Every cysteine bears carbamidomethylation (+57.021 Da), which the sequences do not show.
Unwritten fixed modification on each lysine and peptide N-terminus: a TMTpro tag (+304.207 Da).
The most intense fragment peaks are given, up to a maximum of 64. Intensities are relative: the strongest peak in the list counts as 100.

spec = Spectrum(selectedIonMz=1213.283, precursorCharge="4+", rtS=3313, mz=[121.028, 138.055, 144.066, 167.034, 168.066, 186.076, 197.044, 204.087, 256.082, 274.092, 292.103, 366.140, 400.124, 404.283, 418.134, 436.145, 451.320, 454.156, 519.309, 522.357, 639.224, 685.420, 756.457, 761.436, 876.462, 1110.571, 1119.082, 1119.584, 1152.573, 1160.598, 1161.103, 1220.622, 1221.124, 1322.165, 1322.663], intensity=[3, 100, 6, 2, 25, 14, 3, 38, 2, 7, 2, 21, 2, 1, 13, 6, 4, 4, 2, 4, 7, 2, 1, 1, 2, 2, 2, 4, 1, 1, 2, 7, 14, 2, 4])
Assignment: VDLEDFEN(HexNAc6Hex5NeuAc2)NTAYAK via the M+2 peak
Match confidence: 90%
PTMs: an N-glycan of composition HexNAc6Hex5NeuAc2 on N8; Chemical formula: C187[13C]14H317N27[15N]4O104; Theoretical neutral mass: 4847.0821 Da; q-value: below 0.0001; Protein match: Microfibril-associated glycoprotein 4 (MFAP4, P55083); Residues: 130-143; Protein's organism: Homo sapiens; Neutral mass: 4849.103 Da (M+2 peak); Order not fixed by the main ion series: L3-E4, F6-E7, N8-T10
Matched peaks:
* 138.055 = ox HexNAc fragment
* 144.066 = ox HexNAc fragment
* 168.066 = ox HexNAc-2H2O
* 186.076 = ox HexNAc-H2O
* 204.087 = ox HexNAc
* 274.092 = ox NeuAc-H2O
* 292.103 = ox NeuAc
* 366.140 = ox HexHexNAc
* 404.283 = b1+
* 451.320 = y1+
* 519.309 = b2+
* 522.357 = y2+
* 685.420 = y3+
* 756.457 = y4+
* 761.436 = b4+
* 876.462 = b5+
* 1119.082 = Y0++
* 1119.584 = Y0++ M+1
* 1152.573 = b7+
* 1220.622 = Y1++
* 1221.124 = Y1++ M+1
* 1322.165 = Y2++
* 1322.663 = Y2++ M+1

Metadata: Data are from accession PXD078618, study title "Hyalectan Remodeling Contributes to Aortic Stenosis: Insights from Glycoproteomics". The sample under study is from Homo sapiens. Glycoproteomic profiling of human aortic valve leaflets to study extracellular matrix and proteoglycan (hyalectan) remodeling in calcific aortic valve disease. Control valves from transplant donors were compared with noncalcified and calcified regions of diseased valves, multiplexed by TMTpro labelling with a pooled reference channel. Experimental condition: material: aortic valve leaflet; extract: guanidine HCl extract, glycopeptide enriched (HILIC-Z); multiplexed groups: control valve, noncalcified and calcified regions of diseased valve, pooled reference. Protease used: trypsin. Precursors were fragmented using HCD; instrument: Orbitrap Ascend.